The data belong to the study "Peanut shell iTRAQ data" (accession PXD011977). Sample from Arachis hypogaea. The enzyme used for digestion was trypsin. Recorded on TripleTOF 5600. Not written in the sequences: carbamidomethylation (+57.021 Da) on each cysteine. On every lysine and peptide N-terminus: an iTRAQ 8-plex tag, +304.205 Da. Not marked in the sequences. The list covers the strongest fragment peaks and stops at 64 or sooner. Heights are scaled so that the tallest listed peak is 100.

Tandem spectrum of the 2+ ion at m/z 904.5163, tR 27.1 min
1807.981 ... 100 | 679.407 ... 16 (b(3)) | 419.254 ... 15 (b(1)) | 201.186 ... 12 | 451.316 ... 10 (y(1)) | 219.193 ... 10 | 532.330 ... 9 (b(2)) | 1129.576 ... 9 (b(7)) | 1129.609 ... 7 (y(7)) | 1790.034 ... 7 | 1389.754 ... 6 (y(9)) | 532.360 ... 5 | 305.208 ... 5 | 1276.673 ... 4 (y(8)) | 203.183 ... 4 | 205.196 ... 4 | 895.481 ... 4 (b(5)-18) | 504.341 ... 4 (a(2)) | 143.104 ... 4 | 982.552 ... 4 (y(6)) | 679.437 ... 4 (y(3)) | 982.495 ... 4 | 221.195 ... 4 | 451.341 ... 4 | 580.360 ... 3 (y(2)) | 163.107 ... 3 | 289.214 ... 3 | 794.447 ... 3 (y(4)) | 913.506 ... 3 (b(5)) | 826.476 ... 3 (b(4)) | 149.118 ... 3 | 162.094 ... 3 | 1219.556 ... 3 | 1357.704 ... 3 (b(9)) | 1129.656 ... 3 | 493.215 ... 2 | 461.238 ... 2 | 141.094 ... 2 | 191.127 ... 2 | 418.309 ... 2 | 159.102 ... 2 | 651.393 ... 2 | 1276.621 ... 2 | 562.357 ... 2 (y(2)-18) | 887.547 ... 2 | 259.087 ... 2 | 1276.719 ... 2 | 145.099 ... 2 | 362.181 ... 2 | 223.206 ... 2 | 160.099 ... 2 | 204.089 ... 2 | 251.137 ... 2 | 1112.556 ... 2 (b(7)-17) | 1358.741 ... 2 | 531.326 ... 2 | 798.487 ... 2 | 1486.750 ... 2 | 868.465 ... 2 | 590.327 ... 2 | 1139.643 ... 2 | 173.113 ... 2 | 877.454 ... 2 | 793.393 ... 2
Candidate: NLFFSTDVEK
Confidence in the match: 99%
PTMs: only the fixed ones | Formula: C69[13C]14H130N18[15N]2O24 | Calculated monoisotopic mass: 1806.9977 Da | Precursor error: +11.2 ppm | Bonds covered: 9 of 9 | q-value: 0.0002 | Order not fixed by the main ion series: none